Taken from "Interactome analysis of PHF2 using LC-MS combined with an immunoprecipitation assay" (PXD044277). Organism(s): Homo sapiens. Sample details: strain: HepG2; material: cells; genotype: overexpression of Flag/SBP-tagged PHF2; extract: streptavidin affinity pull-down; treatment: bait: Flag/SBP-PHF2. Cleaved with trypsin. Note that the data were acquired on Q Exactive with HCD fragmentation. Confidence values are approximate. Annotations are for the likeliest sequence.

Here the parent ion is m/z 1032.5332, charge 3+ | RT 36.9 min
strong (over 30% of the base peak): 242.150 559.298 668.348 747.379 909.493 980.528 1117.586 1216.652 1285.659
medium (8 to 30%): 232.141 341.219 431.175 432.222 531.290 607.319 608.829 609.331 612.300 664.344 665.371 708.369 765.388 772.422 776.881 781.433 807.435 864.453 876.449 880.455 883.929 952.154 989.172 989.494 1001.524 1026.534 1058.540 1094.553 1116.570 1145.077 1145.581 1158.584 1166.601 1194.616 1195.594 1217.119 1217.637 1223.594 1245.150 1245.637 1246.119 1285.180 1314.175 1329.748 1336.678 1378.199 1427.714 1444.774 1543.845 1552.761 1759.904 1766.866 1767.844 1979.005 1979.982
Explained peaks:
  1117.586 y10
  980.528 y9
  559.298 y10^2
  668.348 y6
  242.150 b2
  909.493 y8
  1216.652 y11
  432.222 y4
  232.141 y2
  781.433 y7
  665.371 y12^2
  1094.553 b9
  1145.581 y20^2 M+1
  772.422 y14^2
  1223.594 b10
  1026.534 precursor-H2O^3
  341.219 b3
  1444.774 y13
  531.290 y5
  1336.678 b11
  1552.761 b13
  1979.005 b17
  1145.077 y20^2
  1329.748 y12
  708.369 b6
  1766.866 b15
  1427.714 y25^2
  952.154 y25^3
  880.455 y16^2
  1058.540 b18^2
  607.319 b5
  1378.199 y24^2
  1245.150 y22^2
  776.881 b13^2
  1194.616 y21^2
  612.300 b10^2
  807.435 b7
  609.331 y11^2 M+1
  883.929 b15^2
  608.829 y11^2
  431.175 TDVD internal
  1195.594 a10
  1001.524 y18^2
  1543.845 y14
  1759.904 y16
Call: LQVEHTVTE(+57.02)EITDVDLVHAQIHVAEGR (0.60); alternatively LQVEH(+57.02)TVTEEITDVDLVHAQIHVAEGR (0.05)
The site of the modification is ambiguous.